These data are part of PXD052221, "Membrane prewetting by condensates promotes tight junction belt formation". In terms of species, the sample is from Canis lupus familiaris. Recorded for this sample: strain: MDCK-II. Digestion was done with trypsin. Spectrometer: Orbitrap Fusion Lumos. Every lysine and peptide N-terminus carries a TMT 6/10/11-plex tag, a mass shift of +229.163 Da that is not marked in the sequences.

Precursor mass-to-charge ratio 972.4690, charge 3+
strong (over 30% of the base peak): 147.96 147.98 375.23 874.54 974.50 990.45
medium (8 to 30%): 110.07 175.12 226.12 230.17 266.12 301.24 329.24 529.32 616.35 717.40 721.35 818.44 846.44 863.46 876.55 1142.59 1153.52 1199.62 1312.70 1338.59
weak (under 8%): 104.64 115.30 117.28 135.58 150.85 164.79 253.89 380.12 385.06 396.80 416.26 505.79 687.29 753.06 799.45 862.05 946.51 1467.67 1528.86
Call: VAESTEQPAGLHQGQYPGDSSGDSLR, probability 0.99
PTMs: only the fixed ones
Calculated monoisotopic mass: 2914.3896 Da
Explained intensity: 58%
Backbone bonds with an ion: 15 of 25
Protein: Homocysteine inducible ER protein with ubiquitin like domain 1 (HERPUD1, A0A8C0SE46)
Position in protein: 103-128
Measured neutral mass: 2914.385 Da
Order not shown by the fragments: A2-E3, P8-A9, H12-Q13, G14-Q15, P17-D19, S20-D23, S24-L25
Peak assignments: 990.45 is y10 | 974.50 is b7 | 375.23 is y3 | 721.35 is y7 | 846.44 is b6 | 1338.59 is y13 | 110.07 is Imm-H | 329.24 is b1 | 717.40 is b5 | 1153.52 is y11 | 529.32 is b3 | 175.12 is y1 | 230.17 is cleaved tag | 301.24 is a1 | 1199.62 is b10 | 1312.70 is b11 | 1142.59 is b9 | 818.44 is a6 | 226.12 is QP internal | 266.12 is HQ internal | 616.35 is b4 | 946.51 is a7